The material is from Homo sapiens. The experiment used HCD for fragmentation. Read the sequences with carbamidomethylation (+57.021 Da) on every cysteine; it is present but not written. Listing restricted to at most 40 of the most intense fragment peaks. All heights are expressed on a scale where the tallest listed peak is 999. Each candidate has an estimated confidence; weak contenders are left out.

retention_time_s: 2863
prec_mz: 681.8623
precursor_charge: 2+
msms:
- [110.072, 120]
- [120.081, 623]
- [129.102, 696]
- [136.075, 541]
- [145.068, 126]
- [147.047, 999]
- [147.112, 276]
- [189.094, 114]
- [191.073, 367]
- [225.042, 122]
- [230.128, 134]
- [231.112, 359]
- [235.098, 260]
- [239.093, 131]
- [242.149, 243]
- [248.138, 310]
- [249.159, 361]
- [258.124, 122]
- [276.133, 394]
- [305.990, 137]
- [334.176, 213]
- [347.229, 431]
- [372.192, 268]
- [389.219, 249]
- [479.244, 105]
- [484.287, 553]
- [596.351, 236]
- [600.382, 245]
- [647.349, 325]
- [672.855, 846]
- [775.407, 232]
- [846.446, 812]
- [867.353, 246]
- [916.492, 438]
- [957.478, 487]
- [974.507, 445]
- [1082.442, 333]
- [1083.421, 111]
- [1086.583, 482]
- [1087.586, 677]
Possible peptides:
* QFLQAQYHSLK: 99%
PTMs: none | Molecular formula: C63H95N17O17 | Calculated mass: 1361.7092 Da | Intensity explained: 62%
Assigned peaks: imm H (110.07) | imm F (120.08) | y1-H2O+ (129.10) | imm Y (136.08) | y1+ (147.11) | int(LQ) (242.15) | a2+ (248.14) | b2-H2O+ (258.12) | b2+ (276.13) | y3+ (347.23) | b3-NH3+ (372.19) | b3+ (389.22) | y8-NH3++ (479.24) | y4+ (484.29) | y5+ (647.35) | prec-H2O++ (672.86) | y6+ (775.41) | y7+ (846.45) | y8-NH3+ (957.48) | y8+ (974.51) | y9+ (1087.59)